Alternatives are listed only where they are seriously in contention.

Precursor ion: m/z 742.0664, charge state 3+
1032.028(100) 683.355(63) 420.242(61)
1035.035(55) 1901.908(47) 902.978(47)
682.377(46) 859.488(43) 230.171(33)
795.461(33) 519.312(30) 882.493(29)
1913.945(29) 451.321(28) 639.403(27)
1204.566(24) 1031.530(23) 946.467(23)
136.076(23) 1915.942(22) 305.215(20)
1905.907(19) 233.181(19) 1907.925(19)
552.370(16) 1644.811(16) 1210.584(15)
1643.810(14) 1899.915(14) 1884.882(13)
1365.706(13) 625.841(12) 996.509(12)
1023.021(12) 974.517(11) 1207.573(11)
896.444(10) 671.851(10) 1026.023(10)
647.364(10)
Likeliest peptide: [+304.2071]-DVYLSPRDDGYSTK[+304.2071]
P(correct): 0.99
Molecular formula: C86[13C]14H156N20[15N]4O32 | Cleavages seen: 10 of 13 | Observed mass: 2223.177 Da
Explained peaks: 136.076 [imm. Y], 305.215 [tag ion], 420.242 [b1], 451.321 [y1], 519.312 [b2], 552.370 [y2], 625.841 [b8^2], 639.403 [y3], 671.851 [y9^2], 682.377 [b3], 683.355 [b9^2], 795.461 [b4], 859.488 [y5], 882.493 [b5], 902.978 [y13^2], 974.517 [y6], 1365.706 [b9]

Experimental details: This one is from Mus musculus. Experimental condition: material: heart tissue; fraction: 31. The sample was digested using trypsin. MS instrument: Q Exactive HF | fragmentation: HCD.